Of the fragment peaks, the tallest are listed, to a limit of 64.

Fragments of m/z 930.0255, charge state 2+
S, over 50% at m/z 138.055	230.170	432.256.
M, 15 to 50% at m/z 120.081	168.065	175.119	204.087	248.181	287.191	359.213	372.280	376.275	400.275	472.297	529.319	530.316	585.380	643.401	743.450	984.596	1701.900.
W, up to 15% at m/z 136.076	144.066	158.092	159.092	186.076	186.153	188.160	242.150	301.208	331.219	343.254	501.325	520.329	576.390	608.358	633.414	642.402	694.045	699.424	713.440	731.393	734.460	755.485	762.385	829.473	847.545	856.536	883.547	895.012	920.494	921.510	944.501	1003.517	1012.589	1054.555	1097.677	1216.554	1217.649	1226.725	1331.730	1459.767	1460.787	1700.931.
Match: (tmt)-GIELTLQIQSDTGVR, high
Modified residues: a TMT 6/10/11-plex tag on the N-terminus; Elemental formula: C77[13C]4H140N21[15N]O27; Error: +0.1 ppm; Bond coverage: 10 of 14; From protein: Serine hydroxymethyltransferase, cytosolic (SHMT1, P34896); Species: Homo sapiens; Measured neutral mass: 1858.036 Da; Order not shown by the fragments: Q9-D11, T12-V14
Fragment assignments:
m/z 175.119: y1+
m/z 432.256: y4+
m/z 1003.517: y9+
m/z 1217.649: y11+
m/z 1459.767: y13+
m/z 287.191: b1+
m/z 400.275: b2+
m/z 529.319: b3+
m/z 642.402: b4+
m/z 743.450: b5+
m/z 856.536: b6+
m/z 984.596: b7+
m/z 1097.677: b8+
m/z 158.092: y1-NH3+
m/z 372.280: a2+
m/z 501.325: a3+
m/z 921.510: parent-NH3++
m/z 230.170: cleaved tag

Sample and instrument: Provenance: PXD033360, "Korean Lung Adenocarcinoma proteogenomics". Sample species: Homo sapiens. Recorded for this sample: material: lung tissue; clinical group: never-smoker lung adenocarcinoma without EGFR or ALK alteration; extract: tryptic peptides, high-pH reversed-phase fraction, global proteome; fraction: 21. The digestion used trypsin. The instrument was Q Exactive, and the fragmentation method was HCD.